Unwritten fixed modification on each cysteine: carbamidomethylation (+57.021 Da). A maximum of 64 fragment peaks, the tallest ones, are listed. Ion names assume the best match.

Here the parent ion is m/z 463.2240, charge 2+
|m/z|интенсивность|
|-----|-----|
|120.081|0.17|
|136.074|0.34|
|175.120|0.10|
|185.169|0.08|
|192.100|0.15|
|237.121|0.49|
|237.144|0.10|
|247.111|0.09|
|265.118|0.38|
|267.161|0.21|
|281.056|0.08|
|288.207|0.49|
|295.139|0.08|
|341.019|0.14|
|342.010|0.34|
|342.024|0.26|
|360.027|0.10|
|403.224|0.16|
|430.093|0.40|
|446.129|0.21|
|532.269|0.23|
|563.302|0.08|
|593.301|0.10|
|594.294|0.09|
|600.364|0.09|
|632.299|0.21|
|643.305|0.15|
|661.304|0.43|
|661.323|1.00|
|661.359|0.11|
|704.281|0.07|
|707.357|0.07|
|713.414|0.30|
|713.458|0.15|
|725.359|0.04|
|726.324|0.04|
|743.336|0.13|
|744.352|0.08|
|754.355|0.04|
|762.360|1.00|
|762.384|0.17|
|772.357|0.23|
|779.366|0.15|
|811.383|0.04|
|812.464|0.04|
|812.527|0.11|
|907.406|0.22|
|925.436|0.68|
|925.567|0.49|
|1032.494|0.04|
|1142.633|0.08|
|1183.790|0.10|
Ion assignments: y1 +R (175.120) | y2 +L (288.207) | y3 +D (403.224) | y4 +E (532.269) | y5 +E (661.323) | y6 +T (762.360) | b2 +YT (265.118) | y5-H2O (643.305) | y6-H2O (744.352) | b2-H2O (247.111) | a2 (237.121) | immonium Y (136.074)
Best hit: YTEEDLR
Estimated confidence: very high
Next best: none found
Modifications: none
Molecular formula: C39H60N10O16
Monoisotopic mass: 924.4189 Da
Mass error: +15.7 ppm
Explained intensity: 41%
Bond coverage: 6 of 6
Observed mass: 924.433 Da

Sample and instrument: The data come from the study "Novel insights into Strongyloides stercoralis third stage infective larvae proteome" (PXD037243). This one is from Strongyloides stercoralis. Sample conditions: material: infective third-stage larvae (iL3); time: 3 days agar plate culture; extract: RapiGest SF in TEAB lysate, tryptic digest. Peptides were produced with trypsin as the protease. MS used: TripleTOF 5600.